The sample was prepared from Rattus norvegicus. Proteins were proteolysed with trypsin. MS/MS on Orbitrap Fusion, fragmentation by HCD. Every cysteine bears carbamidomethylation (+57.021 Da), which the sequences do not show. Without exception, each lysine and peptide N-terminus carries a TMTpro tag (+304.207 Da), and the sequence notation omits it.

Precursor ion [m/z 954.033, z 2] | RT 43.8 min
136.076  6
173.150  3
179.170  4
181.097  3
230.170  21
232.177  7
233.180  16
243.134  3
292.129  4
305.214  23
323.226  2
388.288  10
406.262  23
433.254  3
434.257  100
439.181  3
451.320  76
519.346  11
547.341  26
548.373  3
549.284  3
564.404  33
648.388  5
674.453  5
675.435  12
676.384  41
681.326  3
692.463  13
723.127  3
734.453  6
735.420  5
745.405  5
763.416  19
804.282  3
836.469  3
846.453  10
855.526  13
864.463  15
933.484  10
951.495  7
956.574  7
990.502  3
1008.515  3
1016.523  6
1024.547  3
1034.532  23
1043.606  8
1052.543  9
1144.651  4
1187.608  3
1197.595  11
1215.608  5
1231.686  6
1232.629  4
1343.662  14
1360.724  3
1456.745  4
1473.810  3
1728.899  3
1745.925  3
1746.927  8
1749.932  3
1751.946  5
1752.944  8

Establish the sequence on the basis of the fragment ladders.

The precursor m/z of 954.033 at charge 2+ translates to a neutral mass of 1906.051 Da.

y ions in order from the C-terminus, measured from water plus a proton (19.018):
y1 451.320: +432.302 = K(+304.21)
y2 564.404: +113.084 = L/I
y3 692.463: +128.059 = Q
y4 855.526: +163.063 = Y
y5 956.574: +101.048 = T
y6 1043.606: +87.032 = S
y7 1144.651: +101.045 = T
y8 1231.686: +87.035 = S
y9 1360.724: +129.038 = E
y10 1473.810: +113.086 = L/I
Step from the final y ion to the whole peptide (MH+): 433.25 = E with the terminal +304.21

Reading from the N-terminal end, the b series starts at a proton (1.007):
b1 434.257: +433.250 = E with the terminal +304.21
b2 547.341: +113.084 = L/I
b3 676.384: +129.043 = E
b4 763.416: +87.032 = S
b5 864.463: +101.047 = T
b6 951.495: +87.032 = S
b7 1052.543: +101.048 = T
b8 1215.608: +163.065 = Y
b9 1343.662: +128.054 = Q
b10 1456.745: +113.083 = L/I
Last b ion to whole peptide (MH+, less water): 432.30 = K(+304.21)

EIESTSTYQLK matches; calculated mass 1906.054 Da. Note that the steps do not separate L from I.

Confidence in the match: 99%
Interpreted peaks: [(136.076, "immonium Y"), (243.134, "int IE"), (292.129, "int YQ"), (305.214, "intact tag"), (406.262, "a1"), (434.257, "b1"), (451.320, "y1"), (519.346, "a2"), (547.341, "b2"), (564.404, "y2"), (648.388, "a3"), (674.453, "y3-H2O"), (675.435, "y3-NH3"), (676.384, "b3"), (692.463, "y3"), (735.420, "a4"), (745.405, "b4-H2O"), (763.416, "b4"), (836.469, "a5"), (846.453, "b5-H2O"), (855.526, "y4"), (864.463, "b5"), (933.484, "b6-H2O"), (951.495, "b6"), (956.574, "y5"), (1024.547, "a7"), (1034.532, "b7-H2O"), (1043.606, "y6"), (1052.543, "b7"), (1144.651, "y7"), (1187.608, "a8"), (1197.595, "b8-H2O"), (1215.608, "b8"), (1231.686, "y8"), (1343.662, "b9"), (1360.724, "y9"), (1456.745, "b10"), (1473.810, "y10")]